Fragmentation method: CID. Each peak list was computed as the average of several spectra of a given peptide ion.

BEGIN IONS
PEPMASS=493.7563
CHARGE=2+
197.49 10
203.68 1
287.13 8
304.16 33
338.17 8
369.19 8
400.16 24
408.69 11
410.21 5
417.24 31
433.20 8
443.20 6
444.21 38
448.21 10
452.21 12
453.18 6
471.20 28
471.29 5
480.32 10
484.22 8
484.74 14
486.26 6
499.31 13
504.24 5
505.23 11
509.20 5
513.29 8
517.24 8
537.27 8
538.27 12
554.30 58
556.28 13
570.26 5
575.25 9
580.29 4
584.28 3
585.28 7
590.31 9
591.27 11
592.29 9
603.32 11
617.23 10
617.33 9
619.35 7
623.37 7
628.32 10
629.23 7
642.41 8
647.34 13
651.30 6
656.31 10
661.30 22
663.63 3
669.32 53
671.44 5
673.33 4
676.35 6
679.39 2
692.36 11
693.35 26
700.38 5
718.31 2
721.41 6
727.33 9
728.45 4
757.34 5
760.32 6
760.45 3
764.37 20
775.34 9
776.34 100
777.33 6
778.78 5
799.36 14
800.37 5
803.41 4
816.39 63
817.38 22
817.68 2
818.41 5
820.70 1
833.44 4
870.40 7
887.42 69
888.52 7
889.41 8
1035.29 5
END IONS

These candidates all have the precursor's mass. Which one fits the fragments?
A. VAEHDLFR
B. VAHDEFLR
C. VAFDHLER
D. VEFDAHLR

Which one? C, VAFDHLER.

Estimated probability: 0.99
Explained peaks:
287.13 → y2-NH3
304.16 → y2
400.16 → int. FDH
408.69 → y6²⁺
417.24 → y3
433.20 → b4
444.21 → y7²⁺
484.74 → prec-H2O²⁺
537.27 → y4-NH3
554.30 → y4
570.26 → b5
651.30 → y5-H2O
669.32 → y5
799.36 → y6-NH3
816.39 → y6
817.38 → y6+i
870.40 → y7-NH3
887.42 → y7